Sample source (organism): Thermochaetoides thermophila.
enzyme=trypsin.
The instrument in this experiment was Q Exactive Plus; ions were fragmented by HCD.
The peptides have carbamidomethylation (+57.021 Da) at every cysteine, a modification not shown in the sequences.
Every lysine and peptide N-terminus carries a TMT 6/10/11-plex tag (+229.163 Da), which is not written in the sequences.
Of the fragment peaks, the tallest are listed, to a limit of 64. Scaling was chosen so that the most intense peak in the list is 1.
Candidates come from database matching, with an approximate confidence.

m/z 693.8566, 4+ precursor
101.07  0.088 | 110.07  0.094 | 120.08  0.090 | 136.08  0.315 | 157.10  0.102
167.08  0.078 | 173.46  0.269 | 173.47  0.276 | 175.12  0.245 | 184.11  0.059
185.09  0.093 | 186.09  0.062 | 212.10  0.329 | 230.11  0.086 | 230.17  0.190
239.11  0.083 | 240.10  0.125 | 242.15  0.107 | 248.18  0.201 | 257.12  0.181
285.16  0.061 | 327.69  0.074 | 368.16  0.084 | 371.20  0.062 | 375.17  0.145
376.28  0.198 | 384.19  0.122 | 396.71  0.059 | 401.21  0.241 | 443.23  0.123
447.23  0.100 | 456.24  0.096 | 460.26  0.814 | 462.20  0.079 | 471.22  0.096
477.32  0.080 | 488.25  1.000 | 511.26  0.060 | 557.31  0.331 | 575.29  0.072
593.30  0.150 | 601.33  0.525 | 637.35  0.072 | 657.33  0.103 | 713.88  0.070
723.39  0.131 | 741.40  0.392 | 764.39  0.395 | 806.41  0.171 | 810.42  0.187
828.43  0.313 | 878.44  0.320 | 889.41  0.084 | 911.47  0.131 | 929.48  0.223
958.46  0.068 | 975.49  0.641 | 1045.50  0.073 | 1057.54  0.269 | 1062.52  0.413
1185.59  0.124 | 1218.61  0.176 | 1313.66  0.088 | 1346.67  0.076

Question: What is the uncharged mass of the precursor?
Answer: It comes to 2771.397 Da, via (m/z − 1.00728) × 4.

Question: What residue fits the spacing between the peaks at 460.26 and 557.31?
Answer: Gap: 97.05 | Match: proline (P) | Residue mass: 97.05

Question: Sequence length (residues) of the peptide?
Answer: It has 23 residues.

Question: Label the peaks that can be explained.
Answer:
* 101.07 = imm. Q
* 136.08 = imm. Y
* 157.10 = int. GV
* 167.08 = int. PS-H2O
* 175.12 = y1
* 184.11 = int. PN-CO
* 185.09 = int. PS
* 186.09 = int. QG
* 212.10 = int. PN
* 230.11 = int. TQ
* 230.17 = tag ion
* 242.15 = int. QL
* 257.12 = int. QQ
* 285.16 = int. QGV
* 375.17 = int. PNY
* 384.19 = y3-NH3
* 401.21 = y3
* 460.26 = b2
* 462.20 = int. SPNY
* 471.22 = y4-NH3
* 488.25 = y4
* 557.31 = b3
* 575.29 = int. PNYIS
* 601.33 = y5
* 723.39 = b5-H2O
* 741.40 = b5
* 764.39 = y6
* 810.42 = b6-H2O
* 828.43 = b6
* 878.44 = y7
* 911.47 = b7-H2O
* 929.48 = b7
* 958.46 = y8-NH3
* 975.49 = y8
* 1045.50 = y9-NH3
* 1057.54 = b8
* 1062.52 = y9
* 1185.59 = b9
* 1218.61 = y11
* 1313.66 = b10
* 1346.67 = y12

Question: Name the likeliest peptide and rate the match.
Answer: TEPPSSTQQQLQGVSPNYISPER (confidence 0.99)

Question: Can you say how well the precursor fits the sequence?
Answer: Calculated m/z 693.8555 implies an error of +1.6 ppm.

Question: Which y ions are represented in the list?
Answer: y1, y3, y4, y5, y6, y7, y8, y9, y11 and y12.

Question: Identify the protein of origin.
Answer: non-specific serine/threonine protein kinase (CTHT_0023350, G0S4S4, Chaetomium thermophilum), residues 311 to 333.